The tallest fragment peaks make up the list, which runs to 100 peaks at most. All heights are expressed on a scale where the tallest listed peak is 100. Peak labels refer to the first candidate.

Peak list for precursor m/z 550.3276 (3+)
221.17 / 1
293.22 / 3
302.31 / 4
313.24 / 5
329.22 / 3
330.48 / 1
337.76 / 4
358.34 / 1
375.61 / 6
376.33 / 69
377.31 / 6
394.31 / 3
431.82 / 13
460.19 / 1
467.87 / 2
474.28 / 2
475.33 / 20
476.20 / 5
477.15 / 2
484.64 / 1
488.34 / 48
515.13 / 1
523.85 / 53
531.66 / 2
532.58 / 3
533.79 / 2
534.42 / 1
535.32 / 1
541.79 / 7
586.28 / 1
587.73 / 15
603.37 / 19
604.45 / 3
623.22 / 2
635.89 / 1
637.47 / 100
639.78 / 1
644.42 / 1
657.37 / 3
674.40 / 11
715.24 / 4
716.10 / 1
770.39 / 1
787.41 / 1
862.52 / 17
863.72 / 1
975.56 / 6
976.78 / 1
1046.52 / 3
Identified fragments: 376.33 = y1 +K[TMT6plex] | 475.33 = y2 +V | 603.37 = y3 +Q | 302.31 = y3^2 | 674.40 = y4 +A | 337.76 = y4^2 | 394.31 = y5^2 +I | 467.87 = y6^2 +F | 715.24 = b5 | 862.52 = b6 +F | 431.82 = b6^2 | 975.56 = b7 +I | 488.34 = b7^2 | 1046.52 = b8 +A | 523.85 = b8^2 | 587.73 = b9^2 +Q | 637.47 = b10^2 +V | 657.37 = y4-17 | 377.31 = y1 M+1 | 476.20 = y2 M+1 | 604.45 = y3 M+1 | 716.10 = b5 M+1 | 863.72 = b6 M+1
Call: [TMT6plex]-DDIAAFIAQVK[TMT6plex]
Match confidence: almost certain, 99%
Could also be: none
Calculated monoisotopic mass: 1647.9602 Da | Error: +0.5 ppm | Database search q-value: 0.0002 | Protein: Cobalamin synthesis protein P47K (PAPYR_6463, A0ABQ8UME8) | Protein positions: 992-1002 | Species: Paratrimastix pyriformis | Neutral mass: 1647.961 Da

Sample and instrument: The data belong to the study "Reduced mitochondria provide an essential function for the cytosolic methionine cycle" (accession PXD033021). Material from Paratrimastix pyriformis was analysed. The sample: material: cells; tmt channels: differential centrifugation subcellular fractions (LOPIT). The digest was prepared with trypsin. Instrument: Orbitrap Fusion (fragmentation by CID). Low-resolution MS/MS; allow 0.5 m/z on fragment masses.